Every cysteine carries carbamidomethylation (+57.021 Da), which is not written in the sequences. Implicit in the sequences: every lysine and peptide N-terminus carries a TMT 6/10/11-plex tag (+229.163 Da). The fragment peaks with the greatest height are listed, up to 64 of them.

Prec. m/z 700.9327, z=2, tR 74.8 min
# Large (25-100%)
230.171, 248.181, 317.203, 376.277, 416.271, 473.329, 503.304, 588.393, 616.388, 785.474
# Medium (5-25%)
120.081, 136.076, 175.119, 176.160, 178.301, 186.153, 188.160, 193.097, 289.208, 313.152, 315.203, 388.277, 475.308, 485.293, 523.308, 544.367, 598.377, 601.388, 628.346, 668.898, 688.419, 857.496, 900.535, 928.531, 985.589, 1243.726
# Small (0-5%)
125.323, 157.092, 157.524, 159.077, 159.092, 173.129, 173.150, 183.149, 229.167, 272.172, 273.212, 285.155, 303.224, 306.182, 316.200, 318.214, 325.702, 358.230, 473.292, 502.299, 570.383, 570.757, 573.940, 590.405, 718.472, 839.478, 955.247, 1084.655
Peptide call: SVSIPSGAPK
Confidence: confident, 99%
Modified residues: only the fixed ones | Chemical formula: C57[13C]8H111N13[15N]2O18 | Calculated monoisotopic mass: 1399.8441 Da | Share of listed intensity explained: 73% | Cleavages seen: 9 of 9 | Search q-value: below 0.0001 | Protein match: Eukaryotic peptide chain release factor GTP-binding subunit ERF3B (Gspt2, Q149F3) | Precursor neutral mass: 1399.851 Da | Residues the ladder does not order: none
Explained peaks: {"y1": 376.277, "y2": 473.329, "y3": 544.367, "y4": 601.388, "y5": 688.419, "y6": 785.474, "y8": 985.589, "y9": 1084.655, "b1": 317.203, "b2": 416.271, "b3": 503.304, "b4": 616.388, "b7": 857.496, "b8": 928.531, "b3-H2O": 485.293, "b4-H2O": 598.377, "b7-H2O": 839.478, "a1": 289.208, "a2": 388.277, "a3": 475.308, "a4": 588.393, "a8": 900.535, "PSGA internal": 313.152, "tag ion": 230.171}

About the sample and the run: Species: Mus musculus. Sample details: material: spinal cord, Triton X-100 insoluble fraction; extract: 0.5% Triton X-100 insoluble fraction. The enzyme used for digestion was trypsin. Instrument = Orbitrap Fusion Lumos.